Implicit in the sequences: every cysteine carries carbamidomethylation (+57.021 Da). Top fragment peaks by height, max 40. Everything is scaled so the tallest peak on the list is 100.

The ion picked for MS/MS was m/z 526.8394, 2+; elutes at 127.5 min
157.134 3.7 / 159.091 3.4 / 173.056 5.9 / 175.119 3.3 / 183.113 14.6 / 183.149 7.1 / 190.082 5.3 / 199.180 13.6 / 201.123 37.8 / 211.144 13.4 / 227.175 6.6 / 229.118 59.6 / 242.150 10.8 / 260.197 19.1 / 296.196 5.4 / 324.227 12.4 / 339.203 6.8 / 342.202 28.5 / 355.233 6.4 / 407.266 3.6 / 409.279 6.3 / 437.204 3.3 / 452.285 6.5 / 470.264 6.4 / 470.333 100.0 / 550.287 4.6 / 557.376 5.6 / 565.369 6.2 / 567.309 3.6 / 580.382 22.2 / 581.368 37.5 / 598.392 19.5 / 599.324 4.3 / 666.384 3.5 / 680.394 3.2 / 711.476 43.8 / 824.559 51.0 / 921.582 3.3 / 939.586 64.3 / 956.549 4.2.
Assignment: IDLLQPIIK (confident)
Elemental formula: C50H89N11O13; Bonds covered: 7 of 8; Taxon: Aquifex aeolicus; Observed mass: 1051.664 Da
Explained peaks: 183.149 is int PI-CO; 199.180 is int LL-CO; 201.123 is a2+; 211.144 is int PI; 227.175 is int LL; 229.118 is b2+; 242.150 is int LQ; 260.197 is y2+; 324.227 is int PII; 339.203 is int LQP; 342.202 is b3+; 355.233 is int LLQ; 452.285 is int LLQP; 470.264 is int DLLQ; 470.333 is y4+; 581.368 is y5-NH3+; 598.392 is y5+; 680.394 is b6+; 711.476 is y6+; 824.559 is y7+; 921.582 is y8-H2O+; 939.586 is y8+

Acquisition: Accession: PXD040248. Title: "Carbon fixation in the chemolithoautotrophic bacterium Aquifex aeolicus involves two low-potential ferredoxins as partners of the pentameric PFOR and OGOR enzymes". The sample analysed here came from Aquifex aeolicus. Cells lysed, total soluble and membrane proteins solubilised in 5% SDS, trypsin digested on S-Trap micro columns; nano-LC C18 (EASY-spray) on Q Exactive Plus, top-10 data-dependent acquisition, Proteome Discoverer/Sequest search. Experimental condition: strain: VF5; material: cells; medium: SME mineral medium with thiosulfate under H2/CO2; time: late exponential phase; extract: total protein extract (5% SDS), S-Trap digestion. Peptides were generated by digestion with trypsin. Fragmentation = HCD.